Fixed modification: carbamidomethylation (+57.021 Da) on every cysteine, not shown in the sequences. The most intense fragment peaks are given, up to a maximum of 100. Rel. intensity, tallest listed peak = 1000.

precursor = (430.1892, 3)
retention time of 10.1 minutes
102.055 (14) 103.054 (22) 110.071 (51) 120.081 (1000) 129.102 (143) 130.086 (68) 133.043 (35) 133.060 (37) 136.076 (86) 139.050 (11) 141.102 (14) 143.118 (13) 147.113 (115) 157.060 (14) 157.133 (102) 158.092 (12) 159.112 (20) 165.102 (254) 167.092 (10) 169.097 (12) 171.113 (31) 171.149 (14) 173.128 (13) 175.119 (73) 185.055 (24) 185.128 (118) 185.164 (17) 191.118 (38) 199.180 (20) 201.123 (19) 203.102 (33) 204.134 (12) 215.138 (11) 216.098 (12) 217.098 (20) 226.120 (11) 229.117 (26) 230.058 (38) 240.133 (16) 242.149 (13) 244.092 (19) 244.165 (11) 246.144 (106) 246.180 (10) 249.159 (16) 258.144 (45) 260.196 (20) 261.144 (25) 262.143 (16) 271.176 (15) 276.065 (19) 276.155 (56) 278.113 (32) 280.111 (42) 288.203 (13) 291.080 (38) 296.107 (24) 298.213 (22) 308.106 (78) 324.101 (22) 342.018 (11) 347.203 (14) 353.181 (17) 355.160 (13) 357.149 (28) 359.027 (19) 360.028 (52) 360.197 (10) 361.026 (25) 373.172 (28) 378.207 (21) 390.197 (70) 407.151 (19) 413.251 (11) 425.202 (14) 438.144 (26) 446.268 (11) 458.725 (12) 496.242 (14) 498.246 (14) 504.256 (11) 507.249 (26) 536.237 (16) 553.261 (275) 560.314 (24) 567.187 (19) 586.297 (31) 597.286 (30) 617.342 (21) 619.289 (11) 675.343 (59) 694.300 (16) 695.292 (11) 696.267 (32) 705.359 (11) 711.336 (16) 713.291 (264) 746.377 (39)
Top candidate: CDPAGHFYGHK (very likely)
Calculated mass: 1287.5455 Da | Explained intensity: 35% | Bonds covered: 4 of 10 | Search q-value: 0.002 | Neutral mass: 1287.546 Da | Stretches of unproven order: C1-D2, A4-F7, Y8-H10
Matched peaks:
| m/z | ion |
|---|---|
| 110.071 | imm(H) |
| 120.081 | imm(F) |
| 129.102 | y(1)-H2O |
| 130.086 | y(1)-NH3 |
| 133.043 | a(1) |
| 136.076 | imm(Y) |
| 147.113 | y(1) |
| 226.120 | PAG internal |
| 276.065 | b(2) |
| 458.725 | y(8)++ |
| 504.256 | y(4) |
| 507.249 | y(9)++ |

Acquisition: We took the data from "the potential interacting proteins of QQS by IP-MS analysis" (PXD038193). Source species: Arabidopsis thaliana. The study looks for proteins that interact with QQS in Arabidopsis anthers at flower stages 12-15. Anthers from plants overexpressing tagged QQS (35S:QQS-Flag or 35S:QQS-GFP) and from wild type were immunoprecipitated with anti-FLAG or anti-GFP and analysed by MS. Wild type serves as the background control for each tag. Anthers at flower stages 12-15 were collected; proteins were immunoprecipitated via the FLAG or GFP tag and analysed by LC-MS/MS on an LTQ instrument. Experimental condition: material: anthers; time: flower stage 12-15; genotype: QQS overexpression (35S:QQS-Flag); extract: anti-FLAG immunoprecipitation. For digestion, trypsin was used. Setup: LTQ, HCD.